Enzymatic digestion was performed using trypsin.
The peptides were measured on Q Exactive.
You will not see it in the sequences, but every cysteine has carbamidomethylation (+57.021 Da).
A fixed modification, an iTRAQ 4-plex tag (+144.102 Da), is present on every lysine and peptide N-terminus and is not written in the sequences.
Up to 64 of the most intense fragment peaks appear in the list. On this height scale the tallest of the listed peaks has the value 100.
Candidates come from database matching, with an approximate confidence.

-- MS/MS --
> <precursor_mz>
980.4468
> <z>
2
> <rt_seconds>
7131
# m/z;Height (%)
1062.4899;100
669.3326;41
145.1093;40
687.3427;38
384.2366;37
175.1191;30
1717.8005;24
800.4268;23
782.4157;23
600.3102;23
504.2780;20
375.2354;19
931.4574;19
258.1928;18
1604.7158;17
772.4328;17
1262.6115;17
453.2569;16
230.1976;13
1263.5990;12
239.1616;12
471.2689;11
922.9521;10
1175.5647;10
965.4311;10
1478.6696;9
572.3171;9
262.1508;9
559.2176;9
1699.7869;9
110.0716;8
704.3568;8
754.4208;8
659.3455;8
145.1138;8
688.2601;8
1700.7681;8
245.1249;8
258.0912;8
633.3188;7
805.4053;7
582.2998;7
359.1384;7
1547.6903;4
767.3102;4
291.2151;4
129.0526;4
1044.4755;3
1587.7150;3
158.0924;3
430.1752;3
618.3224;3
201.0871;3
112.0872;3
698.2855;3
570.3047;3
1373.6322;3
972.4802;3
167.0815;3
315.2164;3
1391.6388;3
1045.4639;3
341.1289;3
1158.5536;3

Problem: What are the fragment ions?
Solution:
- y9, 1062.4899
- whole tag, 145.1093
- b6-H3PO4, 687.3427
- b3-H3PO4, 384.2366
- y1, 175.1191
- b7-H3PO4, 800.4268
- b5-H3PO4, 600.3102
- y4, 504.2780
- y3, 375.2354
- p-H3PO4²⁺, 931.4574
- b1, 258.1928
- y15-H3PO4, 1604.7158
- y11, 1262.6115
- a1, 230.1976
- b4-H3PO4, 471.2689
- y10, 1175.5647
- y8, 965.4311
- y13, 1478.6696
- y2, 262.1508
- PCTAE internal, 559.2176
- y6, 704.3568
- PCTAEE internal, 688.2601
- y2-NH3, 245.1249
- PC internal, 258.0912
- y5, 633.3188
- y7, 805.4053
- PCT internal, 359.1384
- y14-H3PO4, 1547.6903
- b6-H2O, 767.3102
- y9-H2O, 1044.4755
- y1-NH3, 158.0924
- PCTA internal, 430.1752
- AE internal, 201.0871
- imm R-NH3, 112.0872
- b5, 698.2855
- y12-H2O, 1373.6322
- b2, 315.2164
- y12, 1391.6388
- y9-NH3, 1045.4639
- PCT-H2O internal, 341.1289
- b10-H3PO4, 1158.5536

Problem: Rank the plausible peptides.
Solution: LGS[Phospho]SESLPCTAEELSR
Conf.: 0.99

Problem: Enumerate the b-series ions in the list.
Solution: b1, b2 and b5.

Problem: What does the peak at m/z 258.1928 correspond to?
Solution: The m/z 258.1928 peak is b1, meaning the first residue (L), charge 1+.